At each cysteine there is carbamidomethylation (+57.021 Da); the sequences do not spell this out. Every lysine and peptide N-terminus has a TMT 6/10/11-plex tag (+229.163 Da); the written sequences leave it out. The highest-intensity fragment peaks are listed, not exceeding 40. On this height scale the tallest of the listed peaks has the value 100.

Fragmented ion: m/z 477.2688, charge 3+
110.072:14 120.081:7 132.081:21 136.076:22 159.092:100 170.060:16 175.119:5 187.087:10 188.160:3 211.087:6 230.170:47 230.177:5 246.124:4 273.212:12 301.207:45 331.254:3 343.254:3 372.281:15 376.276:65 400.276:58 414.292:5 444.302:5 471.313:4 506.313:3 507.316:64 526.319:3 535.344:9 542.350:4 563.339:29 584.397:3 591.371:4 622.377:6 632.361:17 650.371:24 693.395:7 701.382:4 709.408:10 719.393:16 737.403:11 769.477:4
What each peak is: immonium Y = 136.08, immonium W = 159.09, cleaved tag = 230.17, a1 = 273.21, b1 = 301.21, a2 = 372.28, y1 = 376.28, b2 = 400.28, y2 = 507.32, a3 = 535.34, b3 = 563.34, a4 = 622.38, b4-H2O = 632.36, b4 = 650.37, y3 = 693.40, a5 = 709.41, b5-H2O = 719.39, b5 = 737.40
Candidate sequences:
* AVYSSWMK (high)
Modifications: only the fixed ones
Monoisotopic mass: 1428.7841 Da
Backbone bonds with an ion: 7 of 7
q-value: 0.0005
Protein match: Peroxisomal trans-2-enoyl-CoA reductase (PECR, Q9BY49)
Protein positions: 141-148
Protein's organism: Homo sapiens
Measured neutral mass: 1428.785 Da

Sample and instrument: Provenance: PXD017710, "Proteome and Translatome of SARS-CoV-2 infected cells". The sample is from Homo sapiens. The sample: run type: fraction series; material: cells; fraction: 7. The proteins had been digested by trypsin. The instrument in this experiment was Q Exactive HF; ions were fragmented by HCD.